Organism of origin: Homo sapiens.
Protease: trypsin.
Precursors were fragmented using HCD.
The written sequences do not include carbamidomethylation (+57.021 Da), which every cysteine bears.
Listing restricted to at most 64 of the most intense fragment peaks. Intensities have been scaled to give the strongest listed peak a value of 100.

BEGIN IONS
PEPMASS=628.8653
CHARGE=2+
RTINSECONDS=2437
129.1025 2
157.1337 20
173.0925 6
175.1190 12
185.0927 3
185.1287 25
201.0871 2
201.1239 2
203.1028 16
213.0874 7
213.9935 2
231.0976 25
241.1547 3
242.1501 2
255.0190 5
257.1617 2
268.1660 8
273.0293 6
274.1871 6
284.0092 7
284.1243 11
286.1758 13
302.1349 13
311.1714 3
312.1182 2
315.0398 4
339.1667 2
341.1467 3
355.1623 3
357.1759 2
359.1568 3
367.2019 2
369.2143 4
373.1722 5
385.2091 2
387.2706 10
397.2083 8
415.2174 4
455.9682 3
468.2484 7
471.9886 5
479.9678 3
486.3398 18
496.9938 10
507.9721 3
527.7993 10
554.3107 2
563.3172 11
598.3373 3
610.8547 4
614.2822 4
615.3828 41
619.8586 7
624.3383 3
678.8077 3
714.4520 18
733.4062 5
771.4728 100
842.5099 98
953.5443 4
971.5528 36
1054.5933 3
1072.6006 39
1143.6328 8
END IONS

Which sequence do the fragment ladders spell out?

Precursor m/z 628.8653 at 2+ works out to 1255.716 Da neutral mass.

Stepping through the y ions from the C-terminus, beginning from water plus a proton (19.018):
y1 175.1190: +156.1012 = R
y2 274.1871: +99.0681 = V
y3 387.2706: +113.0835 = L/I
y4 486.3398: +99.0692 = V
y5 615.3828: +129.0430 = E
y6 714.4520: +99.0692 = V
y7 771.4728: +57.0208 = G
y8 842.5099: +71.0371 = A
y9 971.5528: +129.0429 = E
y10 1072.6006: +101.0478 = T
y11 1143.6328: +71.0322 = A
From: last y ion; to: whole peptide (MH+); difference: 113.09 = L/I

b series, read from the N-terminus, beginning at a proton (1.007):
b2 185.1287: +184.1214 = possibly A + L/I
b3 286.1758: +101.0471 = T
b4 415.2174: +129.0416 = E

The spectrum is assigned to LATEAGVEVIVR, calculated mass 1255.714 Da. These steps cannot tell L from I.

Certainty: 99%
Peak labels:
* 175.12 = y1 +R
* 274.19 = y2 +V
* 387.27 = y3 +I
* 486.34 = y4 +V
* 615.38 = y5 +E
* 714.45 = y6 +V
* 771.47 = y7 +G
* 842.51 = y8 +A
* 971.55 = y9 +E
* 1072.60 = y10 +T
* 1143.63 = y11 +A
* 185.13 = b2 +LA
* 286.18 = b3 +T
* 415.22 = b4 +E
* 257.16 = y2-NH3
* 953.54 = y9-H2O
* 1054.59 = y10-H2O
* 527.80 = y10-H2O 2+
* 563.32 = y11-H2O 2+
* 268.17 = b3-H2O
* 397.21 = b4-H2O
* 468.25 = b5-H2O
* 624.34 = b7-H2O
* 157.13 = a2
* 619.86 = p-H2O 2+
* 173.09 = internal-AT
* 201.09 = internal-EA
* 203.10 = internal-TE-CO
* 213.09 = internal-TE-H2O
* 231.10 = internal-TE
* 284.12 = internal-ATE-H2O
* 302.13 = internal-ATE
* 357.18 = internal-EAGV
* 359.16 = internal-TEAG
* 373.17 = internal-ATEA
* 385.21 = internal-GVEV